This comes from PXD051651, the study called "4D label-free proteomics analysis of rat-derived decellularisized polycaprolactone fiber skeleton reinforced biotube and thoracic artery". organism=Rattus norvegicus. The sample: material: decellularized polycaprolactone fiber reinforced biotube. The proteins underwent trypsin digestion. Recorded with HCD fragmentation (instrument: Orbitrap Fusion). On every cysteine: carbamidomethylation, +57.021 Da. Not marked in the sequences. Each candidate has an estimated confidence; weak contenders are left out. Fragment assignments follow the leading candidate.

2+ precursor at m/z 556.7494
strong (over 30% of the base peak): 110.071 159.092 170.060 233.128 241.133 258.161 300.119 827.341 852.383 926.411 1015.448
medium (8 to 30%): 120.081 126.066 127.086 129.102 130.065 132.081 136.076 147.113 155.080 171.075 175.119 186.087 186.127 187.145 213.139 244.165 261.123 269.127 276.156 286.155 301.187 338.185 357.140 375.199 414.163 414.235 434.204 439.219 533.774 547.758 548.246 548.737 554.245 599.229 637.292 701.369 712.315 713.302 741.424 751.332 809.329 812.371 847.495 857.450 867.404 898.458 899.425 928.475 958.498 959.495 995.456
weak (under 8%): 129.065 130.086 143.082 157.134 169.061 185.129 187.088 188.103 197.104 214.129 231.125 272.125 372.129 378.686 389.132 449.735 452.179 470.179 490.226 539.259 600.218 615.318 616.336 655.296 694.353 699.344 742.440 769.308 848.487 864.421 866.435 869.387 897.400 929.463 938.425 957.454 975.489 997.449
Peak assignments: [(147.113, "y(1)"), (276.156, "y(2)"), (439.219, "y(3)"), (554.245, "y(4)"), (655.296, "y(5)"), (712.315, "y(6)"), (827.341, "y(7)"), (926.411, "y(8)"), (286.155, "b(2)"), (129.102, "y(1)-H2O"), (130.086, "y(1)-NH3"), (809.329, "y(7)-H2O"), (258.161, "a(2)"), (272.125, "internal VDG"), (389.132, "internal DGTD"), (136.076, "imm. Y"), (159.092, "imm. W")]
Best candidate: WVDGTDYEK
ID confidence: high, 99%
Modified residues: none
Calculated mass: 1111.4822 Da
Error: +1.8 ppm
Explained intensity: 30%
Cleavages seen: 8 of 8
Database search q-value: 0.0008